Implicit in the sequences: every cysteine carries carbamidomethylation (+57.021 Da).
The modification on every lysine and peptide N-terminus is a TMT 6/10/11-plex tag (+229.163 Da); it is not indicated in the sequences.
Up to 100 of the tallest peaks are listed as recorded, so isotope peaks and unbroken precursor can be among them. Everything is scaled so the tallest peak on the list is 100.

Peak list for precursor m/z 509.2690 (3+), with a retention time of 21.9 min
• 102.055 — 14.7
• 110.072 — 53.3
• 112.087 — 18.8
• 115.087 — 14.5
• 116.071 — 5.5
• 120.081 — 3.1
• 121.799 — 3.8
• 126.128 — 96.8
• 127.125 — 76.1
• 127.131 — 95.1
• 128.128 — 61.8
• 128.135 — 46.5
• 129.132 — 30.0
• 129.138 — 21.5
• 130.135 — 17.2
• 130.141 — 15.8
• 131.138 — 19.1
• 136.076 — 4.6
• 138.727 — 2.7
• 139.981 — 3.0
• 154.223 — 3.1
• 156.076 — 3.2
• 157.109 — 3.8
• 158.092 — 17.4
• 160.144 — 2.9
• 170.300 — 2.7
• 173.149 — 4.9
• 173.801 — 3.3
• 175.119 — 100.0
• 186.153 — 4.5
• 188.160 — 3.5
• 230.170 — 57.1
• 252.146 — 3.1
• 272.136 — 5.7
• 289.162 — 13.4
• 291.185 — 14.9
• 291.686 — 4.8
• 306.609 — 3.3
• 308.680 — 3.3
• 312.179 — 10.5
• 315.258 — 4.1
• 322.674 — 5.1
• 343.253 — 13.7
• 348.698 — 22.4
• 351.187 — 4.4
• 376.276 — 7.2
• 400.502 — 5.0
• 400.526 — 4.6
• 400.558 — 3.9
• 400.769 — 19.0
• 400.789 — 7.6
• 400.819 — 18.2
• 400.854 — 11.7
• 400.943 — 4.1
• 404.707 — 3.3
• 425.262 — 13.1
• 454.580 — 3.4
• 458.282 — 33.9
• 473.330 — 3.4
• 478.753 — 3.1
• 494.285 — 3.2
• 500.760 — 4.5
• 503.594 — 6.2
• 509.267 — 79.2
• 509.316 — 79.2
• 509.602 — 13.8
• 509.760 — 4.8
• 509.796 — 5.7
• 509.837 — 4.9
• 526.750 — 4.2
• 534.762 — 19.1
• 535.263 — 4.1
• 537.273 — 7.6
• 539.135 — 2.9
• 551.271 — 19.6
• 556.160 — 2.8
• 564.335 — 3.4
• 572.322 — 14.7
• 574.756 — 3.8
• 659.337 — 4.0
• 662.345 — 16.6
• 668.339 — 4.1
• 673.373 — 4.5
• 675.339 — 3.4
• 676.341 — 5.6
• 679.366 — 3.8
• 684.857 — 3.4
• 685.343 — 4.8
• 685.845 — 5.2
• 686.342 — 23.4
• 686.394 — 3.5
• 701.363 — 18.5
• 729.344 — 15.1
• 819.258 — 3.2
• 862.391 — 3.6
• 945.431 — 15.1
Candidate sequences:
1) LDNEEDRLHR | secure
Calculated monoisotopic mass: 1524.7848 Da; Mass error: +0.3 ppm; Matched intensity: 73%; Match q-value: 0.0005; Source protein: G protein-coupled receptor kinase 3 (Grk3, P26819); Protein positions: 95-104; Observed mass: 1524.785 Da; Residues whose order the peaks leave open: none
Peak labels:
175.119	y(1)
126.128	tag reporter
127.131	tag reporter
509.267	parent^3
127.125	tag reporter
128.128	tag reporter
230.170	whole tag
110.072	immonium H
128.135	tag reporter
458.282	b(2)
129.132	tag reporter
348.698	y(5)^2
129.138	tag reporter
551.271	b(7)^2
534.762	y(8)^2
131.138	tag reporter
112.087	immonium R-NH3
701.363	b(4)
158.092	y(1)-NH3
130.135	tag reporter
130.141	tag reporter
945.431	b(6)
291.185	y(4)^2
102.055	immonium E
572.322	b(3)
509.602	parent^3 13C
343.253	b(1)
425.262	y(3)
312.179	y(2)
503.594	parent-NH3^3
272.136	internal DR
676.341	b(9)^2
291.686	y(4)^2 13C
673.373	a(4)
315.258	a(1)
535.263	y(8)^2 13C
679.366	y(5)-NH3
157.109	y(1)-H2O
564.335	y(4)-NH3
404.707	y(6)-NH3^2

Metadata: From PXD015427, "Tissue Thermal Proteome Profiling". The specimen is from Rattus norvegicus. Thermal proteome profiling is applied to tissues from animals dosed with the histone deacetylase inhibitor panobinostat, and to whole blood, to map proteome-wide thermal stability and organ-specific target and off-target engagement. Samples heated across a temperature range are multiplexed with TMT10 labels, so each run holds several temperature points. Heated tissue or blood lysates processed with modified SP3, trypsin digestion, TMT10 labelling; shotgun LC-MS/MS on Q Exactive and Orbitrap Fusion Lumos. The digest was prepared with trypsin. The technique used to fragment the peptides was HCD.